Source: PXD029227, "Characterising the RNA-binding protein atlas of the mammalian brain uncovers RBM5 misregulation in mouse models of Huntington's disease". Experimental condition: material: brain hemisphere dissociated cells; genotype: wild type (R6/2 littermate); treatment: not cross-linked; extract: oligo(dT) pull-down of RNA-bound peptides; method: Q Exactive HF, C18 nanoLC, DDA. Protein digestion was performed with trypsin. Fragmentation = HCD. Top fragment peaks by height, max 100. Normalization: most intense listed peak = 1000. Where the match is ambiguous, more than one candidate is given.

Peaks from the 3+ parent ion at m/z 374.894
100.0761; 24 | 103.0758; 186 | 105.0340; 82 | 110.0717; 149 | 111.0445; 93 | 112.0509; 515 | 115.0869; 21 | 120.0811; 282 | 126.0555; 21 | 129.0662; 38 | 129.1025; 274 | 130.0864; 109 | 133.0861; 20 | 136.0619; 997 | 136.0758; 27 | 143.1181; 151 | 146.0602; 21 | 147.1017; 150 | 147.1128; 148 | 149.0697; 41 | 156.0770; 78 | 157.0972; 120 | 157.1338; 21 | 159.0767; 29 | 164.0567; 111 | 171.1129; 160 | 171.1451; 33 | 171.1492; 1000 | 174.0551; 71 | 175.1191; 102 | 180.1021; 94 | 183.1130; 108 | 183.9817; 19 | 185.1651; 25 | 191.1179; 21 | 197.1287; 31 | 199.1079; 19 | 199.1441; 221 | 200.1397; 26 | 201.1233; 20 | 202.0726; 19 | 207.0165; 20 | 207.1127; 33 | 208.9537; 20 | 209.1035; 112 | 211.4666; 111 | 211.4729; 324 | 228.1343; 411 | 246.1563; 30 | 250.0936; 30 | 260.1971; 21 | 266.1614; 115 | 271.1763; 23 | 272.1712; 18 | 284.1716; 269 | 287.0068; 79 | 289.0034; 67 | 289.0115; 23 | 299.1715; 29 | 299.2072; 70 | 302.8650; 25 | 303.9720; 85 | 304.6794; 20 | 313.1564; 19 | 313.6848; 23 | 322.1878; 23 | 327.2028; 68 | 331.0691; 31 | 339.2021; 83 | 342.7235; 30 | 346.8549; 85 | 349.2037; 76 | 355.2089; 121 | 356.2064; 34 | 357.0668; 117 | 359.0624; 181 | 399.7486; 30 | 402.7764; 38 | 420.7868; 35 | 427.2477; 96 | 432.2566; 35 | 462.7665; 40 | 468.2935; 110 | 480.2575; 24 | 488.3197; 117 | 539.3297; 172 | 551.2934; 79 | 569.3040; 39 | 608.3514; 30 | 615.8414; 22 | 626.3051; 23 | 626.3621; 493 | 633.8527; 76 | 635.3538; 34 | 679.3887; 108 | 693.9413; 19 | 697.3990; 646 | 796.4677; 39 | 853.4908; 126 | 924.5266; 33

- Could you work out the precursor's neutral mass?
  The calculation (m/z − 1.00728) × 3 returns 1121.660 Da.

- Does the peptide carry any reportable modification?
  Modifications to report: none.

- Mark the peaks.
  y1 147.11, y2 284.17, y6 626.36, y6(2+) 313.68, y7 697.40, y7(2+) 349.20, y8 796.47, y9 853.49, y9(2+) 427.25, y10 924.53, y10(2+) 462.77, b2 199.14, b4 327.20, y1-H2O 129.10, y1-NH3 130.09, y2-H2O 266.16, y6-H2O 608.35, y6-H2O(2+) 304.68, y7-H2O 679.39, a2 171.15, a4 299.21, int VAG 228.13, int AGVA 299.17, immonium H 110.07

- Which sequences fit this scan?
  1. VVAGVATALGHK, probability 99%

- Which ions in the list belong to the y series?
  y1, y2, y6, y7, y8, y9 and y10.

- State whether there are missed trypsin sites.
  No missed sites.

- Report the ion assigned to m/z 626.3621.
  The peak at m/z 626.3621 belongs to y6, i.e. the last 6 residues (TALGHK), charge 1+.

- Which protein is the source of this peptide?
  Beta-globin (Hbbt1, A8DUP7), residues 134 to 145.